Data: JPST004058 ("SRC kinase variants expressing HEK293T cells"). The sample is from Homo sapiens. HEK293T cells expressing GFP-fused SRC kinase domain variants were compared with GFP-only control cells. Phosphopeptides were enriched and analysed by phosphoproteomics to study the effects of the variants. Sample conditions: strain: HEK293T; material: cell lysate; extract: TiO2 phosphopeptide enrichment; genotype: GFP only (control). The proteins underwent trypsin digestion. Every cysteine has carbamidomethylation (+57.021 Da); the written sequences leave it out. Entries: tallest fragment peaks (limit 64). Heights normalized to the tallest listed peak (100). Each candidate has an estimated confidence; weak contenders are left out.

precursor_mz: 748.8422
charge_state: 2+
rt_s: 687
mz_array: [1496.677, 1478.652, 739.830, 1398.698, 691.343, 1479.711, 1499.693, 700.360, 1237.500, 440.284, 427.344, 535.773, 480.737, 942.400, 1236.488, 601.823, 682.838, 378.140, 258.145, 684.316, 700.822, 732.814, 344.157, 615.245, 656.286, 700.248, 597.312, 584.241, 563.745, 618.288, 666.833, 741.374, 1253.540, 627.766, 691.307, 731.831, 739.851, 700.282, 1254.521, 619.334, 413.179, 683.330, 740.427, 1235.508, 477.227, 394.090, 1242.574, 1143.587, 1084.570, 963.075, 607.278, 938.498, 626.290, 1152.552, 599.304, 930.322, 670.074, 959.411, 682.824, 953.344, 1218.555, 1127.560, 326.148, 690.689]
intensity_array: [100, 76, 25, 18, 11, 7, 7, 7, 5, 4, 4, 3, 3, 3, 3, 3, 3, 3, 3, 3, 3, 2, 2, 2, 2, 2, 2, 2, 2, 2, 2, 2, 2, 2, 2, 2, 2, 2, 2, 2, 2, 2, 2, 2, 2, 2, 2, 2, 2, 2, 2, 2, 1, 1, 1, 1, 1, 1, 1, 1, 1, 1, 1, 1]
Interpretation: QQSSSSRES[Phospho]PVPK (confidence 60%); or QQSS[Phospho]SSRESPVPK (confidence 10%); or QQSSSS[Phospho]RESPVPK (confidence 10%); or QQSSS[Phospho]SRESPVPK (confidence 5%)
Localization is not certain.
Protein's organism: Homo sapiens
Ions assigned, taking the likeliest candidate:
y4	440.284
y5	607.278
b3	344.157
b11	1253.540
b3-H2O	326.148
b4-H2O	413.179
b9-H3PO4	959.411
b11-H2O	1235.508
b11-NH3	1236.488
precursor-H2O++	739.830
precursor	1496.677